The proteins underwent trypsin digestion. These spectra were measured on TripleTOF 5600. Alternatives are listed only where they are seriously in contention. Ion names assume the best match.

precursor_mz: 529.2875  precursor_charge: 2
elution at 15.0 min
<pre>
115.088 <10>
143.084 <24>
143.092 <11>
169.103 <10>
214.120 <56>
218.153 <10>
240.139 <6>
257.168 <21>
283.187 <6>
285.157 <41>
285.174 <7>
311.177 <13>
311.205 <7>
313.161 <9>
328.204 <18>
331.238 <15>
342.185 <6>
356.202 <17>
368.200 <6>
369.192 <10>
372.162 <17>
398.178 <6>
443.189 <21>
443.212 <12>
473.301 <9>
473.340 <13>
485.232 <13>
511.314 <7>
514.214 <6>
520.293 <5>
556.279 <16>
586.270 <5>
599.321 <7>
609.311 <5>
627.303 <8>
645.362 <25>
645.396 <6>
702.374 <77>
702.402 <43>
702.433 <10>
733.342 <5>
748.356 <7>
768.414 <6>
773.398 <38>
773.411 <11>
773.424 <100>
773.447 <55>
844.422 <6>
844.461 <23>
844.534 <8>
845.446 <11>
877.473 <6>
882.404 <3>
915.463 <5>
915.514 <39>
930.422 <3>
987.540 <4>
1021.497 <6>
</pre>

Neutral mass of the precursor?
1056.560 Da, i.e. (m/z − 1.00728) × 2.

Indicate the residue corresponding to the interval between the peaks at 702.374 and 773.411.
They sit 71.037 apart, and that matches alanine (A) (residue mass 71.037).

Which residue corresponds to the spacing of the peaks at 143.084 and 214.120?
It works out to 71.036, which fits alanine (A) (residue mass 71.037).

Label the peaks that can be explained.
| m/z | ion |
|---|---|
| 218.153 | y2+ |
| 331.238 | y3+ |
| 473.301 | y5+ |
| 645.362 | y7+ |
| 702.374 | y8+ |
| 773.411 | y9+ |
| 844.461 | y10+ |
| 915.514 | y11+ |
| 143.084 | b2+ |
| 214.120 | b3+ |
| 285.157 | b4+ |
| 356.202 | b5+ |
| 115.088 | a2+ |
| 257.168 | a4+ |
| 328.204 | a5+ |
| 520.293 | parent-H2O++ |

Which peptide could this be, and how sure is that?
AAAAAGGDAAIAK
Confidence in the match: 99%

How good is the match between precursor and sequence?
The calculated m/z is 529.2855, so the error is +3.8 ppm.

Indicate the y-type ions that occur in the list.
y2, y3, y5, y7, y8, y9, y10 and y11.

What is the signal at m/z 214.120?
m/z 214.120: b3+, the first 3 residues (AAA), charge 1+.